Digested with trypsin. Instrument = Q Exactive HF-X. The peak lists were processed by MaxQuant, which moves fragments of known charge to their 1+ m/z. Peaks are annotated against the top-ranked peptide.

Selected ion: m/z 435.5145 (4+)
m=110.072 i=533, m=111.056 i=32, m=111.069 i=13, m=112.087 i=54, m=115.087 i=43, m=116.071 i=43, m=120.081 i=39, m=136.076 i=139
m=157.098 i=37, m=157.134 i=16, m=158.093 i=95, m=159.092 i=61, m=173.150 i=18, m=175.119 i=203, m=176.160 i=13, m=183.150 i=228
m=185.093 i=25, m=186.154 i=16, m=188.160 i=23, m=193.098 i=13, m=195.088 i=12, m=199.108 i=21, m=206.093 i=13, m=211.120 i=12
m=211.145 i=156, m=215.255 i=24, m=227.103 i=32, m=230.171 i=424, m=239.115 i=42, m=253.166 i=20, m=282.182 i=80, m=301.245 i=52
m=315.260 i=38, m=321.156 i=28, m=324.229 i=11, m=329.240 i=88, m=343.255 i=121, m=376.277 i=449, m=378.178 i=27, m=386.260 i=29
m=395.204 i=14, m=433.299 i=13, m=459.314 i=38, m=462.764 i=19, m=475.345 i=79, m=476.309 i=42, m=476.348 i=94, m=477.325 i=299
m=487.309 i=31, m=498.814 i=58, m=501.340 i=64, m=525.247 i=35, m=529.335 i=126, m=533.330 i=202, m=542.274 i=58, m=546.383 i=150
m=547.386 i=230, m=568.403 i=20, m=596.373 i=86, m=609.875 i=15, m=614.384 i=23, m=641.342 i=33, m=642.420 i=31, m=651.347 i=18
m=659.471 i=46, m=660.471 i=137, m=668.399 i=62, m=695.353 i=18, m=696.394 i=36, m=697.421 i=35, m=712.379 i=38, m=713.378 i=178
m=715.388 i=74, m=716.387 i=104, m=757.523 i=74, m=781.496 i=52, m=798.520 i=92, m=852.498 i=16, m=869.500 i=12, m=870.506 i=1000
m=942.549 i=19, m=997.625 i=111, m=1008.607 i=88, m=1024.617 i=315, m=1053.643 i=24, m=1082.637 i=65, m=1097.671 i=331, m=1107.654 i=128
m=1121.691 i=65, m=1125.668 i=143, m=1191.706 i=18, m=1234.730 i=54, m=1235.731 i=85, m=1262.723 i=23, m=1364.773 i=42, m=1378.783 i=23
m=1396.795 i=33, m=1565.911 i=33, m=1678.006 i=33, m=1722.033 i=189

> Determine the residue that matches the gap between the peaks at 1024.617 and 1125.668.
Taking the difference yields 101.051, in agreement with threonine (T), residue mass 101.048.

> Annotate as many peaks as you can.
376.277 is y1; 477.325 is y2; 614.384 is y3; 1396.795 is y9; 343.255 is b1; 529.335 is b2; 642.420 is b3; 798.520 is b4; 1024.617 is b6; 1125.668 is b7; 1262.723 is b8; 459.314 is y2-H2O; 596.373 is y3-H2O; 697.421 is y4-H2O; 1378.783 is y9-H2O; 781.496 is b4-NH3; 1107.654 is b7-H2O; 315.260 is a1; 501.340 is a2; 1097.671 is a7; 1234.730 is a8; 110.072 is Imm-H; 112.087 is Imm-R-NH3; 159.092 is Imm-W; 230.171 is cleaved tag

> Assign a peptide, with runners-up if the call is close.
#1 (+229.16)-LWLRPETHTK(+229.16) 99%

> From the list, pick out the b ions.
b1, b2, b3, b4, b6, b7 and b8.

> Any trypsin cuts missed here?
None.

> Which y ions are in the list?
y1, y2, y3 and y9.

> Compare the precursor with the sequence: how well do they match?
From the calculated m/z, 435.5147, an error of -0.4 ppm follows.